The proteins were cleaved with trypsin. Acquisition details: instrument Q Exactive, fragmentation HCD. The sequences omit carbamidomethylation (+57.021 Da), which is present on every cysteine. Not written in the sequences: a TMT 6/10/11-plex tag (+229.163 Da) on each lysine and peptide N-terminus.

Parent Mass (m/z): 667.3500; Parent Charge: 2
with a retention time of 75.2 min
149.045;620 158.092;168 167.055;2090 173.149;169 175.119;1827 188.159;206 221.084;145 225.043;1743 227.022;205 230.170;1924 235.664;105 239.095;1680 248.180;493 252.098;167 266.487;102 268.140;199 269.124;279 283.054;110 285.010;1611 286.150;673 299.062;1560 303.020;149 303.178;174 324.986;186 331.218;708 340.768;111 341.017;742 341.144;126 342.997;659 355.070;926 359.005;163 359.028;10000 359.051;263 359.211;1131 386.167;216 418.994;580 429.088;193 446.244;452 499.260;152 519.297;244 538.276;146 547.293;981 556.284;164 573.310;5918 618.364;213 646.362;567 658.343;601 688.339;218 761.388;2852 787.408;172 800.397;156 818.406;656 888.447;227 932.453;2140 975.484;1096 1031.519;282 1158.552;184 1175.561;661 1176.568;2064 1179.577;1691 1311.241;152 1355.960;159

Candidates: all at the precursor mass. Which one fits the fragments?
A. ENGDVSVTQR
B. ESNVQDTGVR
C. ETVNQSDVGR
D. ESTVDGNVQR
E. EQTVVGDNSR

Answer: D (ESTVDGNVQR). Per candidate, the matched b and y ions number 5 for A, 7 for B, 5 for C, 15 for D and 3 for E.

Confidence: 0.99
Assigned peaks: 175.119 -> y(1), 303.178 -> y(2), 573.310 -> y(5), 688.339 -> y(6), 787.408 -> y(7), 888.447 -> y(8), 975.484 -> y(9), 359.211 -> b(1), 446.244 -> b(2), 547.293 -> b(3), 646.362 -> b(4), 761.388 -> b(5), 818.406 -> b(6), 932.453 -> b(7), 1031.519 -> b(8), 158.092 -> y(1)-NH3, 286.150 -> y(2)-NH3, 499.260 -> y(4)-NH3, 556.284 -> y(5)-NH3, 800.397 -> b(6)-H2O, 331.218 -> a(1), 519.297 -> a(3), 618.364 -> a(4), 658.343 -> parent-H2O^2, 386.167 -> VDGN internal, 230.170 -> intact tag